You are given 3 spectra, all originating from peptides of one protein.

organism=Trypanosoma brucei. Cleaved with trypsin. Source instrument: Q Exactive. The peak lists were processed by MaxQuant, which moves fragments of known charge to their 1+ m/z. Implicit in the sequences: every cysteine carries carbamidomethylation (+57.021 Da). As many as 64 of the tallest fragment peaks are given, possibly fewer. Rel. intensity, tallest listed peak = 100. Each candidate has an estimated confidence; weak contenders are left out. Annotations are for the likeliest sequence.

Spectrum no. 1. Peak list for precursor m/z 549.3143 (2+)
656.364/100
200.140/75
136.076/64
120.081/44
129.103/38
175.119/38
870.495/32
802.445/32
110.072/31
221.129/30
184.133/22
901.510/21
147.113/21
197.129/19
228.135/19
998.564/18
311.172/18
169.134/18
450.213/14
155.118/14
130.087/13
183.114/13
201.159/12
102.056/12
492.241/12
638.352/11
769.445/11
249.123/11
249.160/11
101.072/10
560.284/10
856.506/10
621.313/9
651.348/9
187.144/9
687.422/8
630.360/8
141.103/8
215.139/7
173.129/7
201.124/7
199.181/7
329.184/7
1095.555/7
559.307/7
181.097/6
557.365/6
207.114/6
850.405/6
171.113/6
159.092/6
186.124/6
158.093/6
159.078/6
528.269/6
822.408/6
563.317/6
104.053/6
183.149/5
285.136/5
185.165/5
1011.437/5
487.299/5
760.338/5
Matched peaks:
y1-H2O	129.103
y1-NH3	130.087
y1	147.113
a2	200.140
b2	228.135
b3-H2O	311.172
b3	329.184
y5	559.307
y6-H2O	638.352
y6	656.364
y7	769.445
y8	870.495
Candidate peptides:
* NITLPPDTVK (prob. 99%)

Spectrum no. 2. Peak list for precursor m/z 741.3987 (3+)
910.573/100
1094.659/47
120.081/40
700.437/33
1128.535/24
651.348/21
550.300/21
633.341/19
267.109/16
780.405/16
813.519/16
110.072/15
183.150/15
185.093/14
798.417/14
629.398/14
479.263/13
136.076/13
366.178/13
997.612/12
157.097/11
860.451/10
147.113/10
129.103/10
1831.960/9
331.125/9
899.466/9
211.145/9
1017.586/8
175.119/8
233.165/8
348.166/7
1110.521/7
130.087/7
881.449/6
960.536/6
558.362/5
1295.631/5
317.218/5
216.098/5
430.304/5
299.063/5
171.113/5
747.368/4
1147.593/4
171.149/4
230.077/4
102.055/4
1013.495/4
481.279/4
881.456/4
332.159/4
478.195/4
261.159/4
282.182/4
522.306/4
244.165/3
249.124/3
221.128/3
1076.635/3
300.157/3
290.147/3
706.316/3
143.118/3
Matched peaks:
Imm-E	102.055
Imm-H	110.072
Imm-F	120.081
y1-H2O	129.103
y1-NH3	130.087
internal-LG-CO	143.118
y1	147.113
internal-PS-CO	157.097
internal-LG	171.113
internal-PL-CO	183.150
internal-PS	185.093
internal-PL	211.145
internal-TN	216.098
internal-TF-CO	221.128
internal-ND	230.077
internal-TF	249.124
b2	267.109
internal-PLA	282.182
y3	317.218
internal-TND	331.125
b3-H2O	348.166
b3	366.178
y4	430.304
internal-FTND	478.195
b4	479.263
internal-PLAAQ	481.279
a5	522.306
b5	550.300
y5	558.362
y6	629.398
b6-H2O	633.341
b6	651.348
y7	700.437
b7-H2O	780.405
b7	798.417
y8	813.519
b8-H2O	881.449
b8	899.466
y9	910.573
y10	997.612
y11	1094.659
b10-H2O	1110.521
b10	1128.535
Candidate peptides:
* HEVLATFTNDPSPLAAQLGIK (prob. 99%)

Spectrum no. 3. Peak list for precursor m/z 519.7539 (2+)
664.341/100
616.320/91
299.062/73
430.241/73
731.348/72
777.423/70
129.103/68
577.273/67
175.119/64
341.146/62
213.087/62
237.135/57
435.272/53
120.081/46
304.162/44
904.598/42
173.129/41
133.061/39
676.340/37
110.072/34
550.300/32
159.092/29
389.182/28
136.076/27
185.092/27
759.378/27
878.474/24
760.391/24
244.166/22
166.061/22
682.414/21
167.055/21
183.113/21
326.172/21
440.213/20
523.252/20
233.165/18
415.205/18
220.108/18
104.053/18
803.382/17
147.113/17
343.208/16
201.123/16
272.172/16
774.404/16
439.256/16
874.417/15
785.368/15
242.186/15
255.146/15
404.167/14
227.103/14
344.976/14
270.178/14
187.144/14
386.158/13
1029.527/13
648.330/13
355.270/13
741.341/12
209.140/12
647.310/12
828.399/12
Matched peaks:
Imm-W	159.092
y1	175.119
a2	183.113
y2-NH3	255.146
y2	272.172
y3	343.208
y4	430.241
y5	616.320
y6	731.348
y7	828.399
Candidate peptides:
* (pyro)-QVPDWSAPR (prob. 99%)

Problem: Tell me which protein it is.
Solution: Eukaryotic translation initiation factor 3 subunit 7-like protein (Tb06.26G9.950, Q587A3).

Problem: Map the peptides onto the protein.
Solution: QVPDWSAPR (82-90), NITLPPDTVK (106-115), HEVLATFTNDPSPLAAQLGIK (419-439).

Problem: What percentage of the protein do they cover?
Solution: 40 of 506 residues covered (8%).